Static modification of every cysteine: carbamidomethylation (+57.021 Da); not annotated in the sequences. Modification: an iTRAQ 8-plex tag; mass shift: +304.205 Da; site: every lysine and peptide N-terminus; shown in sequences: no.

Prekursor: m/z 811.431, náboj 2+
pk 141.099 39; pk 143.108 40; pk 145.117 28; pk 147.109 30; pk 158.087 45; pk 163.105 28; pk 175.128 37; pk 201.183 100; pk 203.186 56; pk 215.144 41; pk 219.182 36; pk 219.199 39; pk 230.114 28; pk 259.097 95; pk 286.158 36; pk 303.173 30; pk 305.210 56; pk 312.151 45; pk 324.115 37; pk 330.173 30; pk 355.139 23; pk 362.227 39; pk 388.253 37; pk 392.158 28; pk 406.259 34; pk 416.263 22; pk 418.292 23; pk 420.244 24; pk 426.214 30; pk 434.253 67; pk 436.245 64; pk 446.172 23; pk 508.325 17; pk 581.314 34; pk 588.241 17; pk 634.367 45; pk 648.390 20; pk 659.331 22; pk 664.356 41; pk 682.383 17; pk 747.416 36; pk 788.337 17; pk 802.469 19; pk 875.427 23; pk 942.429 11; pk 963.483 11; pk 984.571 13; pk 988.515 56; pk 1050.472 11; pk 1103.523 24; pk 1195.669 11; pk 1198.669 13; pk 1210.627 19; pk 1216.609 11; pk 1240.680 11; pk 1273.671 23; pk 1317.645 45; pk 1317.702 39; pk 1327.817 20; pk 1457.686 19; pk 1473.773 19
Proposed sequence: TLDISENEIQR 90%
Modifications: only the fixed ones | Explained intensity: 18% | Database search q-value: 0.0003 | Source protein: E3 ubiquitin-protein ligase LRSAM1 (Lrsam1, A0A8I6AEY5) | Location: 154-164 | Observed mass: 1620.847 Da
Peak assignments:
- 303.17: y2
- 416.26: y3
- 659.33: y5
- 330.17: y5^2+
- 875.43: y7
- 988.52: y8
- 1103.52: y9
- 1216.61: y10
- 406.26: b1
- 634.37: b3
- 305.21: tag ion

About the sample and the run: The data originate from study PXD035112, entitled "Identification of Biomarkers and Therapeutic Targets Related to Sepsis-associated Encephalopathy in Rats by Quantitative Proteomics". The sample derives from Rattus norvegicus. Whole brains (3 pooled per tube) lysed in SDS buffer, reduced, alkylated, trypsin digested, iTRAQ 8-plex labelled, high-pH reversed-phase fractionated into 12 fractions, nano-LC C18 with data-dependent acquisition on a TripleTOF 5600. Enzyme used for proteolysis: trypsin. What were the spectra measured on? TripleTOF 5600.